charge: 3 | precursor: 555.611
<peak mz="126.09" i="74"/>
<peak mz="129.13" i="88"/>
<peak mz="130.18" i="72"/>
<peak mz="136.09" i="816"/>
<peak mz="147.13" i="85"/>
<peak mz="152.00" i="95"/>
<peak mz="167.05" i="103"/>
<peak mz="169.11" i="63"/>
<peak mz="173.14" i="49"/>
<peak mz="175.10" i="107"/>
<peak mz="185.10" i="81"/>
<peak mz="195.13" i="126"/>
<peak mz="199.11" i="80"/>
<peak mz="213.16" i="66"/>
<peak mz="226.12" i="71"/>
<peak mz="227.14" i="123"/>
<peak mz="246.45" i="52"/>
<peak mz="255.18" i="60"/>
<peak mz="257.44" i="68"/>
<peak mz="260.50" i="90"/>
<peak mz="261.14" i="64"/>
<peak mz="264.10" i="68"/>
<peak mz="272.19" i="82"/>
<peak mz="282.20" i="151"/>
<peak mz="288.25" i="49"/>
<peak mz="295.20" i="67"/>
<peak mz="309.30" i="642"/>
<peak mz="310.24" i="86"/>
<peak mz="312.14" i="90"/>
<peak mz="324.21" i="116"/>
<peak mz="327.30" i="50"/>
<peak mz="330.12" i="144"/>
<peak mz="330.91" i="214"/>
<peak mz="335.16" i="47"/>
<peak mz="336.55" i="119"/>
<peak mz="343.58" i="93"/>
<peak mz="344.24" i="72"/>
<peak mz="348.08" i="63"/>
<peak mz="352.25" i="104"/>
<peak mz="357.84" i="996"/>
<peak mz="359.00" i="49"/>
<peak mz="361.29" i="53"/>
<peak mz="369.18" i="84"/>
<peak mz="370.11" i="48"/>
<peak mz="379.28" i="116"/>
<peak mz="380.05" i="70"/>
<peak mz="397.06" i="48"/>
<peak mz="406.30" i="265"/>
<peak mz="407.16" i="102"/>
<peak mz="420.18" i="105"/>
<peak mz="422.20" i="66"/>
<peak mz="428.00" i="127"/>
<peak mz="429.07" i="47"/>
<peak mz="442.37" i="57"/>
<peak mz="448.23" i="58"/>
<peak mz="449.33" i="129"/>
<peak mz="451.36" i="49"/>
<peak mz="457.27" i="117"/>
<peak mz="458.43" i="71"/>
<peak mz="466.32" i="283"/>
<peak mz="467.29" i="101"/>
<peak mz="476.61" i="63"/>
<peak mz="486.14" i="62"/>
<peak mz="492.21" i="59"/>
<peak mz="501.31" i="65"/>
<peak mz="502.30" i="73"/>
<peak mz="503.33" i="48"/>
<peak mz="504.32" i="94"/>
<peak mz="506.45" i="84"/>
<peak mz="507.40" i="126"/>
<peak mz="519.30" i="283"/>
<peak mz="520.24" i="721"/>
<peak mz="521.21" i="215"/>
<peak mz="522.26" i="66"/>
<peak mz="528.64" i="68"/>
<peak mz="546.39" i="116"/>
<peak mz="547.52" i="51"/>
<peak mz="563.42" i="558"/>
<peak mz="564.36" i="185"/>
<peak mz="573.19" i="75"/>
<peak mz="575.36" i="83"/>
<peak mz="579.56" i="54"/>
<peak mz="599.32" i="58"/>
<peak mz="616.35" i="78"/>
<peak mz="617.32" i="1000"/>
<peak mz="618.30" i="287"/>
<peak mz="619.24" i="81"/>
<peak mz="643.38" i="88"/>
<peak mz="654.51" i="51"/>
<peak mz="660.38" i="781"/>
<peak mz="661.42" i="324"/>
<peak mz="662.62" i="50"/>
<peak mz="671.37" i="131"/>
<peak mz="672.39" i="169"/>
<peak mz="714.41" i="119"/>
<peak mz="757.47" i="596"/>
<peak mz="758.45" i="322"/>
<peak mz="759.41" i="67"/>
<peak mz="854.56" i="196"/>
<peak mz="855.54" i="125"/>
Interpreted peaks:
175.10  y1
272.19  y2
369.18  y3
466.32  y4
563.42  y5
282.20  y5++
660.38  y6
330.91  y6++
757.47  y7
379.28  y7++
854.56  y8
428.00  y8++
520.24  b5
617.32  b6
714.41  b7
255.18  y2-NH3
546.39  y5-NH3
643.38  y6-NH3
167.05  b2-H3PO4
422.20  b5-H3PO4
519.30  b6-H3PO4
599.32  b6-H2O
616.35  b7-H3PO4
324.21  a3
352.25  b3 or y3-NH3
449.33  y4-NH3 or b4
467.29  y4 isotope
521.21  b5 isotope
547.52  y5-NH3 isotope
564.36  y5 isotope
618.30  b6 isotope
661.42  y6 isotope
758.45  y7 isotope
855.54  y8 isotope
Ranked matches:
#1 S(+79.97)PSPAPPPPPPPPPPR (more likely than not)
#2 SPS(+79.97)PAPPPPPPPPPPR (less likely)
From protein: Serine/arginine repetitive matrix protein 1 (Srrm1, Q52KI8); Location: 572-587; Species: Mus musculus

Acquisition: The sample was taken from Mus musculus. Acquired on Orbitrap Fusion Lumos. Low-resolution MS/MS; allow 0.5 m/z on fragment masses.